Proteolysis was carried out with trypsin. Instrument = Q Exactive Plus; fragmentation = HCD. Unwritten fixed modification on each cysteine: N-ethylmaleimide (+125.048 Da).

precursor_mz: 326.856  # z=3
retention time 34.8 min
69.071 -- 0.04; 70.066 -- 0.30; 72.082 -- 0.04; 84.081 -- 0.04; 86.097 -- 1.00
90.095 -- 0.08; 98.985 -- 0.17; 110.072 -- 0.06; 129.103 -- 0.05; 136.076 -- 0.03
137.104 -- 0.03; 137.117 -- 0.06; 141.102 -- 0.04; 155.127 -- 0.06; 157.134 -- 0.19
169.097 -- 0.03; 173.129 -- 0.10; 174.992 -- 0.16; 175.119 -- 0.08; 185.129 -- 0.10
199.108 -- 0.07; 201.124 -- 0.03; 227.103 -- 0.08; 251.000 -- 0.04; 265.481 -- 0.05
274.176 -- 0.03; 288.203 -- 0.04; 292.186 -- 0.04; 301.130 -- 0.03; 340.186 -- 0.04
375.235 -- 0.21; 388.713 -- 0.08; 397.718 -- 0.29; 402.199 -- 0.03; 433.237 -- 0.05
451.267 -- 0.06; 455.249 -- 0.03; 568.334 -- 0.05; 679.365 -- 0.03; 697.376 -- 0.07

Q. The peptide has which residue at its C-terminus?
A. Lysine, written K.

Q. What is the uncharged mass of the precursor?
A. Multiplying (m/z − 1.00728) by 3 gives a neutral mass of 977.546 Da.

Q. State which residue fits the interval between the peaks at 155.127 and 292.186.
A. gap=137.059; residue=histidine (H); residue mass=137.059

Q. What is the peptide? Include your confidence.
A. IAPELYHK(+8)
Probability correct: 0.99

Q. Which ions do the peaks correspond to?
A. 155.127 -> y1 | 292.186 -> y2 | 455.249 -> y3 | 568.334 -> y4 | 697.376 -> y5 | 397.718 -> y6++ | 265.481 -> y6+++ | 433.237 -> y7++ | 185.129 -> b2 | 137.117 -> y1-H2O | 274.176 -> y2-H2O | 679.365 -> y5-H2O | 340.186 -> y5-H2O++ | 388.713 -> y6-H2O++ | 157.134 -> a2 | 141.102 -> internal-AP-CO | 169.097 -> internal-AP | 199.108 -> internal-PE-CO | 227.103 -> internal-PE | 301.130 -> internal-YH | 70.066 -> imm. P | 86.097 -> imm. L/I | 110.072 -> imm. H | 136.076 -> imm. Y